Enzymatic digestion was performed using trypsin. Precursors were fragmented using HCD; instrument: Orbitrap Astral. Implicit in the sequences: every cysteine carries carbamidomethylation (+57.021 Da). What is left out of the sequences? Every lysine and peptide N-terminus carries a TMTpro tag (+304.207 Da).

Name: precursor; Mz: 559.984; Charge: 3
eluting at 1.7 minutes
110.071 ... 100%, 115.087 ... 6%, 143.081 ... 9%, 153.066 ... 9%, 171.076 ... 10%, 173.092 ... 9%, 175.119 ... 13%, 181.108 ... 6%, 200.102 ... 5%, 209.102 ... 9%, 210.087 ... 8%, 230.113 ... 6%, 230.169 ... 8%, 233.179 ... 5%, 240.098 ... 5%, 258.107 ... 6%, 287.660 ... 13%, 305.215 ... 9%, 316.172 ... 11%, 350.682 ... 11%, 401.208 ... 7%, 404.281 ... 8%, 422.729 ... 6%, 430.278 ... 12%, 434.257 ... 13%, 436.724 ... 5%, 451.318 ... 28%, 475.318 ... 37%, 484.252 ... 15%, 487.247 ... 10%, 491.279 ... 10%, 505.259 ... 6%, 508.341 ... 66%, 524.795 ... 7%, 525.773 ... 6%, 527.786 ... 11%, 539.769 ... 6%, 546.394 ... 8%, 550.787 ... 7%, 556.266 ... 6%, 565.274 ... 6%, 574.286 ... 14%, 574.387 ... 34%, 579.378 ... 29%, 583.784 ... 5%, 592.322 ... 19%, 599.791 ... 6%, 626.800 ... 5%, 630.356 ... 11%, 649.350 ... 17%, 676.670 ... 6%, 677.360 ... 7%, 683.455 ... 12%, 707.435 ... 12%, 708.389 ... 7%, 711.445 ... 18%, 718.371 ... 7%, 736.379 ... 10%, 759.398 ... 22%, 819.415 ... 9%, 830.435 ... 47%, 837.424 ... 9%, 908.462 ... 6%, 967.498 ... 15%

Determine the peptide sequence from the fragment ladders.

The precursor is at m/z 559.984, its charge is 3+, and its neutral mass is 1676.930 Da.

We read the y series from the C-terminus, starting from water plus a proton (19.018):
y1 175.119: +156.101 = R
y(n) 430.278: +255.159 = tentatively R + V, order unknown
y(n) 630.356: +200.078 = tentatively A + E, order unknown
y(n) 759.398: +129.042 = E
y(n) 830.435: +71.037 = A
y(n) 967.498: +137.063 = H
MH+ - last y ion: 710.44 = a gap, not read here

b series, reading in from the N-terminus, initial value a proton (1.007):
b1 404.281: +403.274 = V with the terminal +304.21
b2 475.318: +71.037 = A
b3 574.387: +99.069 = V
b4 711.445: +137.058 = H

These singly charged ions give only part of the sequence: VAVHHAE{200.078}{255.159}R.

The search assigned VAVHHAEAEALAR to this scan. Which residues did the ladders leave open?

AE accounts for the 200.078 gap (calc. 200.080).
ALA accounts for the 255.159 gap (calc. 255.158).
Peptide mass: 1676.928 Da (calculated).

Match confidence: high
Fragment ions: 110.071 immonium H; 175.119 y1; 181.108 internal-HA-CO; 209.102 internal-HA; 305.215 intact tag; 404.281 b1; 430.278 y4; 475.318 b2; 484.252 y9^2+; 524.795 b7^2+; 546.394 a3; 574.387 b3; 630.356 y6; 683.455 a4; 711.445 b4; 759.398 y7; 830.435 y8; 967.498 y9